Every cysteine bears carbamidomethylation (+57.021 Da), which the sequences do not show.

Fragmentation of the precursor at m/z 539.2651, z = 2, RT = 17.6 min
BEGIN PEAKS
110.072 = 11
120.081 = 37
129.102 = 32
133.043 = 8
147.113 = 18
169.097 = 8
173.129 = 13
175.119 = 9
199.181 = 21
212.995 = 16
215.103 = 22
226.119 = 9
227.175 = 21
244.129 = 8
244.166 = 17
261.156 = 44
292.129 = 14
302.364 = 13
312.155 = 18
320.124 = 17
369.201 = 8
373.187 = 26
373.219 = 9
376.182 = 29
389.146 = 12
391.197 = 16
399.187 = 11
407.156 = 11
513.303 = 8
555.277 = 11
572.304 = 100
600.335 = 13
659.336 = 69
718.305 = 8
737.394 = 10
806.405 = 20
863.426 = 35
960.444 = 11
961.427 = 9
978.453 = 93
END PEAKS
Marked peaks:
147.113  y1
261.156  y2
376.182  y3
572.304  y5
659.336  y6
806.405  y7
863.426  y8
978.453  y9
215.103  b2
129.102  y1-H2O
555.277  y5-NH3
960.444  y9-H2O
961.427  y9-NH3
244.129  a3
292.129  internal GFS
312.155  internal PVD
320.124  internal N[Deamidated]GF
399.187  internal SPVD
407.156  internal N[Deamidated]GFS
120.081  imm(F)
Assignment: VN[Deamidated]GFSPVDNK, 99%
Formula: C47H72N12O17
Calculated monoisotopic mass: 1076.5138 Da
Precursor mass error: +1.7 ppm
Share of listed intensity explained: 70%
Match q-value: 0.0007
Neutral mass: 1076.516 Da
Stretches of unproven order: P6-V7

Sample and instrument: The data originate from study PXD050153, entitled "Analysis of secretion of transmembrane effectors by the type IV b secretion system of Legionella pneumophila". The sample under study is from Legionella pneumophila. The digesting enzyme was trypsin. Spectra were acquired by HCD fragmentation; the instrument was Q Exactive.